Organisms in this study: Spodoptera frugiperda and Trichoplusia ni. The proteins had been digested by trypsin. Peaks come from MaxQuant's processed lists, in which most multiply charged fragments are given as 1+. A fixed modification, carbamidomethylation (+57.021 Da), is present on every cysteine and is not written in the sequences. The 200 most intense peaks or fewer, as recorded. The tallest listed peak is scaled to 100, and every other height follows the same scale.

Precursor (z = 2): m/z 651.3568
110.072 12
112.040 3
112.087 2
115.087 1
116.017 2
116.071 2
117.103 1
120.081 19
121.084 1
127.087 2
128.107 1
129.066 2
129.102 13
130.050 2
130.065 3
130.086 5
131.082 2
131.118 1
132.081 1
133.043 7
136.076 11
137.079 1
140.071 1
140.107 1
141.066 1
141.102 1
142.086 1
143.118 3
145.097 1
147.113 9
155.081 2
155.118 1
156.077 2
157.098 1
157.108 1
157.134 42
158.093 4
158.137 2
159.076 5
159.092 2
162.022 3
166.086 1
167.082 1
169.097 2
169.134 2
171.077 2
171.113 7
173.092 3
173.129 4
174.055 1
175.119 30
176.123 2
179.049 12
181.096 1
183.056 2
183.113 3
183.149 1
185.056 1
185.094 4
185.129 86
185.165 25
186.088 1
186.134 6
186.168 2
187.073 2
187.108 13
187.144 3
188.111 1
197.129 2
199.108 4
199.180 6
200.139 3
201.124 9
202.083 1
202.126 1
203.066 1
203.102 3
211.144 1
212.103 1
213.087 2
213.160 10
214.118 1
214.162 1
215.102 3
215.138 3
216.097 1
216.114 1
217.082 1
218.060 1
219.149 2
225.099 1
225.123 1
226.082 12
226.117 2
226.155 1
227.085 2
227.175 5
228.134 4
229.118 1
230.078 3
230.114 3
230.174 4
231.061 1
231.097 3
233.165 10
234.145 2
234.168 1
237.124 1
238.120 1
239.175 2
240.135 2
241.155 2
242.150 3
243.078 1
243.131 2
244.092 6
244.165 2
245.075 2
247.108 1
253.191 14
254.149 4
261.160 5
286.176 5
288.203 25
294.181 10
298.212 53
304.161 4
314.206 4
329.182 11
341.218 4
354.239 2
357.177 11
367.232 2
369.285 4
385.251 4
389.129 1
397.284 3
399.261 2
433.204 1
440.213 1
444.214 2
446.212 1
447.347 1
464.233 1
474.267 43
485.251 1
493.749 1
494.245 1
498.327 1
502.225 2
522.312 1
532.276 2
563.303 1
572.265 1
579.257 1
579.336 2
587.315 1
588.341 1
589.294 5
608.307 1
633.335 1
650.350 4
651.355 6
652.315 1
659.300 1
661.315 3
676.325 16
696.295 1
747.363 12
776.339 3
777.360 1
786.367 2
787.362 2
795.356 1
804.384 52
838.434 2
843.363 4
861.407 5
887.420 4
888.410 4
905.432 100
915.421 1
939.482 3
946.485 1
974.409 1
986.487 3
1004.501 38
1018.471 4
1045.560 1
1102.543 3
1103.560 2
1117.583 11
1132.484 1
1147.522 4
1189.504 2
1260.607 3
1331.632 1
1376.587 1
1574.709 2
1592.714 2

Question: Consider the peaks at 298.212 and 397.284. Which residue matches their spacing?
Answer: For a gap of 99.072, the match is valine (V), with residue mass 99.068.

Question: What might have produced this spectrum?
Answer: {"ALLVTGASDGELR": "99%"}

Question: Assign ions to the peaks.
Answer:
112.087 imm. R-NH3
129.066 internal GA
131.082 internal TG-CO
141.066 internal TG-H2O
157.108 y1-H2O+
157.134 a2+
158.093 y1-NH3+
158.137 a2+ isotope
159.076 internal TG
173.129 internal VT-CO
175.119 y1+
176.123 y1+ isotope
183.113 internal VT-H2O
185.056 internal SD-H2O
185.129 b2+
185.165 internal LV-CO
186.134 b2+ isotope
186.168 internal LV-CO isotope
187.073 internal GE
199.180 internal LL-CO
201.124 internal VT
202.126 internal VT isotope
203.066 internal SD
212.103 internal TGA-H2O
213.160 internal LV
214.162 internal LV isotope
216.097 internal GAS
227.175 internal LL
230.114 internal TGA
288.203 y2+
298.212 b3+
314.206 internal LVT
329.182 internal VTGA
369.285 a4+
389.129 internal SDGE
397.284 b4+
444.214 y9-H2O++
474.267 y4+
493.749 y10-H2O++
498.327 b5+
572.265 y5-NH3+
589.294 y5+
651.355 parent++
659.300 y6-NH3+
676.325 y6+
747.363 y7+
786.367 y8-H2O+
787.362 y8-NH3+
804.384 y8+
887.420 y9-H2O+
888.410 y9-NH3+
905.432 y9+
986.487 y10-H2O+
1004.501 y10+
1117.583 y11+

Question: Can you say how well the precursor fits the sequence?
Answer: The error is +0.3 ppm, given a calculated m/z of 651.3566.

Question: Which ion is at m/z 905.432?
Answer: That's y9+ at m/z 905.432, in other words the last 9 residues (TGASDGELR), charge 1+.